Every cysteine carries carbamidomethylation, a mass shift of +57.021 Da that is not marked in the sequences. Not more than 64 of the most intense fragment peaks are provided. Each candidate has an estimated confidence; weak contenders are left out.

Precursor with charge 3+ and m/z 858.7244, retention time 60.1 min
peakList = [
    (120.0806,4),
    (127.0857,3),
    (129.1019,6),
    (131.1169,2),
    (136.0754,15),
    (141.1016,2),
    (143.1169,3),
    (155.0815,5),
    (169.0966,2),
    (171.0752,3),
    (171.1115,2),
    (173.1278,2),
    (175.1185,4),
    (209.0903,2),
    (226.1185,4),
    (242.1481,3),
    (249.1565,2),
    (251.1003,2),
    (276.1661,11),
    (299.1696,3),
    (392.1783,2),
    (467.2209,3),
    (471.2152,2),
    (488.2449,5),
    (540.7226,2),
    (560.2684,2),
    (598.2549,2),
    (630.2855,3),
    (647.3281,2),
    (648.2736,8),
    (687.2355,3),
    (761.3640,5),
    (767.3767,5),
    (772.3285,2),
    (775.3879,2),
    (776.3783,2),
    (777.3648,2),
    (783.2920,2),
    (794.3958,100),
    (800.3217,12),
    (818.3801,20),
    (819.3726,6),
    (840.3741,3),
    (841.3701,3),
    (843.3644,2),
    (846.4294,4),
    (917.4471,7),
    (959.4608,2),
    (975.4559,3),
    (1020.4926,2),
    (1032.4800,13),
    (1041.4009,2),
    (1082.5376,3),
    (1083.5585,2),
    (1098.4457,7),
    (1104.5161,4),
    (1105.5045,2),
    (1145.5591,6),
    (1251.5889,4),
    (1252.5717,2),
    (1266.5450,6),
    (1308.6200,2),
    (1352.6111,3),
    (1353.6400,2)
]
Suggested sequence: LPEDCGQPGSGPAYLDVGLCPDTR - 99%
Calculated monoisotopic mass: 2573.1526 Da; Precursor mass error: -0.5 ppm; Explained intensity: 41%; Backbone bonds with an ion: 13 of 23; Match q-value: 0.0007; Organism: Homo sapiens; Order not fixed by the main ion series: L1-Q7, P8-S10, P12-A13, P21-D22
Fragment ions:
- 136.0754: imm(Y)
- 175.1185: y1
- 226.1185: int GPA
- 276.1661: y2
- 392.1783: int YLD
- 467.2209: int PGSGPA
- 471.2152: y4-NH3
- 488.2449: y4
- 560.2684: int PAYLD
- 648.2736: y5
- 687.2355: int PEDCGQ
- 761.3640: y6
- 767.3767: y14^2
- 772.3285: a7
- 783.2920: b7-NH3
- 800.3217: b7
- 818.3801: y7
- 917.4471: y8
- 1032.4800: y9
- 1098.4457: b11
- 1145.5591: y10
- 1266.5450: b13
- 1308.6200: y11

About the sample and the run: The biological material was derived from Homo sapiens. Recorded for this sample: material: intervertebral disc; clinical group: degenerative disc disease. Proteins were digested with trypsin. Run on Q Exactive HF, fragmented with HCD.